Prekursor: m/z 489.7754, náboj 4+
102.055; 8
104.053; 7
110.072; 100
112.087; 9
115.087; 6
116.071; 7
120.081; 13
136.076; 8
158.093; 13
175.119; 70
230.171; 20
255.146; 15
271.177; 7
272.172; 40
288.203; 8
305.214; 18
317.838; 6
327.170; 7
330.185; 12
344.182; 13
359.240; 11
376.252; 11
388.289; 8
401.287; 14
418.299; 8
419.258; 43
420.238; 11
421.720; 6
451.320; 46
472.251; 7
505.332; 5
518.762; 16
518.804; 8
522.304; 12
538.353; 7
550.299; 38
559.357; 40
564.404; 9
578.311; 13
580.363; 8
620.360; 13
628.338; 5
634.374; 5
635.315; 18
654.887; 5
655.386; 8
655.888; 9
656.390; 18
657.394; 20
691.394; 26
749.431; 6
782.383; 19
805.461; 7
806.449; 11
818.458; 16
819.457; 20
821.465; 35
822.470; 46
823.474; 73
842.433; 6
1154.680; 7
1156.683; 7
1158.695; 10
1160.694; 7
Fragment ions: y1 +K[TMTpro] = 451.320, y2 +E = 580.363, b1 +[TMTpro]-A = 376.252, b3 +HD = 628.338, b5 +VD = 842.433, b5²⁺ = 421.720, b6³⁺ +H = 327.170, b7²⁺ +G = 518.762, Imm-E = 102.055, Imm-H = 110.072, intact tag = 305.214
Putative peptide: [TMTpro]-AHDVDHGLNLEK[TMTpro]
ID confidence: 99%
Modifications: a TMTpro tag on the N-terminus and a TMTpro tag on K12
Chemical formula: C73[13C]14H140N20[15N]4O26
Mass error: +0.2 ppm
Bonds covered: 7 of 11
Observed mass: 1955.072 Da

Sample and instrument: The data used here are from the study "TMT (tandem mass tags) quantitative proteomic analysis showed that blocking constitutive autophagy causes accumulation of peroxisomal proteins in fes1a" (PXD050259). Origin (species): Arabidopsis thaliana. Sample details: material: seedlings; medium: MS solid medium. The peptides come from proteins digested with trypsin. Data were collected with HCD fragmentation on Q Exactive HF.